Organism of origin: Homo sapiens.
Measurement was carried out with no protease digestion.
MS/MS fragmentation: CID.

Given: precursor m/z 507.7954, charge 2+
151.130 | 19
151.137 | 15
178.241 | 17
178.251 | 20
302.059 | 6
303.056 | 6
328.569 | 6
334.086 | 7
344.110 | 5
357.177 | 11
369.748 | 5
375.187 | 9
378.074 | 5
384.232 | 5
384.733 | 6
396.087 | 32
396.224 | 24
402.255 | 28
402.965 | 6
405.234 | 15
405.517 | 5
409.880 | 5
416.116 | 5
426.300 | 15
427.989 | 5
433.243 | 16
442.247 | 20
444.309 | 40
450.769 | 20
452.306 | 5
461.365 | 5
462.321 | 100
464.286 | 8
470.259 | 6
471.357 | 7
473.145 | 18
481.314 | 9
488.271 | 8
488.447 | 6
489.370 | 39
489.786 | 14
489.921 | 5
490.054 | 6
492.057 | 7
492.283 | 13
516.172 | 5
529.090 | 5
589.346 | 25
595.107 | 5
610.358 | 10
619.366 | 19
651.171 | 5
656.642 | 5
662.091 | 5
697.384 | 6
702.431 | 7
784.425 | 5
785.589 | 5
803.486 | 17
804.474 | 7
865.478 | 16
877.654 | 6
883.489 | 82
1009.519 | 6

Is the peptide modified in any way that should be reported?
No modifications to list.

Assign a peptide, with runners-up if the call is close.
APNILTSSVL
Match probability: 99%
Not ruled out: -

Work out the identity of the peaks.
b9 = 883.489 | b4 = 396.224 | y6 = 619.366 | b9-H2O = 865.478 | y4 = 405.234 | b5-NH3 = 492.283 | b6 = 610.358 | internal TSSV = 375.187 | y5-H2O = 488.271 | b7 = 697.384 | b8 = 784.425

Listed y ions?
y4 and y6.

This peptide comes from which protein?
Transcriptional activator Myb (MYB, P10242), residues 565 to 574.